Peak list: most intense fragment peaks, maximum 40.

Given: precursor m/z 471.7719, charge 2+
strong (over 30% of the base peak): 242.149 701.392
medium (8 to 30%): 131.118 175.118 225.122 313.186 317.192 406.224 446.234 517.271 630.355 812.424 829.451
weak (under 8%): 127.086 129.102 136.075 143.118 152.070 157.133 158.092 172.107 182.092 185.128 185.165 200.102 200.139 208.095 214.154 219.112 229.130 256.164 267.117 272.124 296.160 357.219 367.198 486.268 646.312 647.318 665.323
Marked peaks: 175.118 y1; 317.192 y3; 446.234 y4; 517.271 y5; 630.355 y6; 701.392 y7; 829.451 y8; 242.149 b2; 313.186 b3; 158.092 y1-NH3; 229.130 y2-NH3; 812.424 y8-NH3; 406.224 y8-H2O^2; 225.122 b2-NH3; 296.160 b3-NH3; 214.154 a2; 157.133 internal AL-CO; 172.107 internal QA-CO; 185.128 internal AL; 200.102 internal QA; 256.164 internal ALA; 272.124 internal AEA
Best hit: IQALAEAAR
How sure: almost certain
PTMs: none
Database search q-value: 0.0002
Measured neutral mass: 941.529 Da
Stretches of unproven order: none

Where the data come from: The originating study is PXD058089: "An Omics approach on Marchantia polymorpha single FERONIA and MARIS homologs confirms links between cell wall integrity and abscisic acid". Organism(s): Marchantia polymorpha. The sample: run type: fraction series; material: thallus with rhizoids; pooled conditions: Tak-1, Tak-2, Mpfer-1, Mpmri-1; extract: strong cation exchange fractionation; fraction: SCX fraction 6. The peptides result from digestion with trypsin. Acquisition: HCD on Q Exactive Plus.